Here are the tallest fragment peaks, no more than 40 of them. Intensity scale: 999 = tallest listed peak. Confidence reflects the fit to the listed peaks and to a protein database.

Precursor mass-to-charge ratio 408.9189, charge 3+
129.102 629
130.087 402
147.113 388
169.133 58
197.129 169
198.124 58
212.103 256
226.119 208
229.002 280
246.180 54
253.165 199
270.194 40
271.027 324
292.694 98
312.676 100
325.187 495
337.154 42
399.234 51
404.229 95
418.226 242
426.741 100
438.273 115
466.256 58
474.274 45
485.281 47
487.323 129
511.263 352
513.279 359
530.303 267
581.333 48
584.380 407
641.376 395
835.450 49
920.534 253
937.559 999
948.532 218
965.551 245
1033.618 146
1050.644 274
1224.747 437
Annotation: y1-H2O+ (129.102) | y1-NH3+ (130.087) | y1+ (147.113) | int. PN (212.103) | b2-NH3+ (253.165) | b2+ (270.194) | y5++ (292.694) | b5-NH3++ (312.676) | int. PNL (325.187) | b3+ (399.234) | b7-NH3++ (418.226) | b7++ (426.741) | int. PNLI (438.273) | b8-H2O++ (474.274) | y4+ (487.323) | b4+ (513.279) | y5+ (584.380) | b5+ (641.376) | b7-NH3+ (835.450) | y8-H2O+ (937.559) | b8-NH3+ (948.532) | b8+ (965.551) | prec+ (1224.747)
Candidate sequences:
1. IRENKPNLIK (99%)
Error: -0.1 ppm
Share of listed intensity explained: 70%
Bonds covered: 8 of 9
Stretches of unproven order: I1-R2

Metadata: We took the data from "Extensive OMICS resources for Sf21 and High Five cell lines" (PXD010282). Organisms in this study: Spodoptera frugiperda and Trichoplusia ni. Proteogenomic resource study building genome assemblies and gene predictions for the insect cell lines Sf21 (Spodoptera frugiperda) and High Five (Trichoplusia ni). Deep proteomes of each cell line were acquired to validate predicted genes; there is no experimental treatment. Sample details: strain: High Five; material: cells; extract: tryptic peptides, high pH reversed-phase prefractionated; method: MaxQuant Andromeda peak list, HCD FTMS. Proteins were cut into peptides with trypsin. Charge deconvolution was applied to those fragments whose charge was readable.